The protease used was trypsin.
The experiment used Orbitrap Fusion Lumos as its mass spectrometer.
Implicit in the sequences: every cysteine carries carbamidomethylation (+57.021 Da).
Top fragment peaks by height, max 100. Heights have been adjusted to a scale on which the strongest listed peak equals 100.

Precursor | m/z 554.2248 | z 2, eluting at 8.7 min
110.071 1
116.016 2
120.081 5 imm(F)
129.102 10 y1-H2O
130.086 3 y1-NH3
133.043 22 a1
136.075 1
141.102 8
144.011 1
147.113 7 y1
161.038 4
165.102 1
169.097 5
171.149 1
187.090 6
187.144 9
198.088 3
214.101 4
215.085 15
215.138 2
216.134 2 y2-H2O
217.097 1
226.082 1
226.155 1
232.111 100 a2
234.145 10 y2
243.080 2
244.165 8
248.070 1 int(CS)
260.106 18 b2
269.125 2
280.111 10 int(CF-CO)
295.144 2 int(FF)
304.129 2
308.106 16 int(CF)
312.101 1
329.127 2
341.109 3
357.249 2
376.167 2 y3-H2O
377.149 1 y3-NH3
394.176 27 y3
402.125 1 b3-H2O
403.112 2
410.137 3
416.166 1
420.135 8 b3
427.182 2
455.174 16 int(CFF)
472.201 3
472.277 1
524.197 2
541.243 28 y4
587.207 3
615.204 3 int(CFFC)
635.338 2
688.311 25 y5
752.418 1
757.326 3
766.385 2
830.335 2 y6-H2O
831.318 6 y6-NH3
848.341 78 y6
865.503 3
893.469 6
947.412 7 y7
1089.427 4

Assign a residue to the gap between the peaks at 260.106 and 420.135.
The spacing comes out at 160.029. That corresponds to cysteine (C) with carbamidomethylation, residue mass 160.031.

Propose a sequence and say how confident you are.
CVCFFCSK - almost certain